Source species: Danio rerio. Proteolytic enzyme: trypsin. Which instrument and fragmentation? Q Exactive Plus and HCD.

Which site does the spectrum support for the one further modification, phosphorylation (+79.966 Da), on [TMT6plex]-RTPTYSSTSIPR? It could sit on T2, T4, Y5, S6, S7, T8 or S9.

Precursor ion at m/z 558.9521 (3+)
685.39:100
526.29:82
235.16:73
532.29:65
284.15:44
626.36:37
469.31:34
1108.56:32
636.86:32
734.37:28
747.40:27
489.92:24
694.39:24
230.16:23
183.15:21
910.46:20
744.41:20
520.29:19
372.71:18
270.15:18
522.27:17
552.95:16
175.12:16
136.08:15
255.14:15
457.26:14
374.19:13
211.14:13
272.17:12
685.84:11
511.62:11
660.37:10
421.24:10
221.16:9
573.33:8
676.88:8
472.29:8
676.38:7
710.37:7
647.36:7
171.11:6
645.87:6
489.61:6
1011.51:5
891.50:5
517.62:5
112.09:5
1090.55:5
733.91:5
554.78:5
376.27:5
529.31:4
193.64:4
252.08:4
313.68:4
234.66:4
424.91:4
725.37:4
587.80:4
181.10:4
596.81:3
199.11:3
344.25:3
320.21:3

Result: site T2, [TMT6plex]-RT[Phospho]PTYSSTSIPR. On the basis of b2++ at 284.15, y9+ at 1011.51 and y10+ at 1108.56, the site that fits is T2, not T4. b2++ at 284.15, y8+ at 910.46 and y10+ at 1108.56: consistent with T2, not with Y5. With the modification on T2 there is a fit to b2++ at 284.15, y7+ at 747.40 and y10+ at 1108.56; with it on S6 there is not.

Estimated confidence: 99%
Fragment annotation: [(175.12, "y1+"), (272.17, "y2+"), (472.29, "y4+"), (573.33, "y5+"), (660.37, "y6+"), (747.40, "y7+"), (910.46, "y8+"), (1011.51, "y9+"), (1108.56, "y10+"), (554.78, "y10++"), (193.64, "b1++"), (284.15, "b2++"), (255.14, "y2-NH3+"), (1090.55, "y10-H2O+"), (469.31, "b2-H3PO4+"), (235.16, "b2-H3PO4++"), (374.19, "b4-H2O++"), (596.81, "b9-H3PO4++"), (526.29, "prec-H3PO4+++"), (552.95, "prec-H2O+++"), (171.11, "internal-PT-CO"), (181.10, "internal-PT-H2O"), (183.15, "internal-IP-CO"), (199.11, "internal-PT"), (211.14, "internal-IP"), (112.09, "imm. R-NH3"), (136.08, "imm. Y")]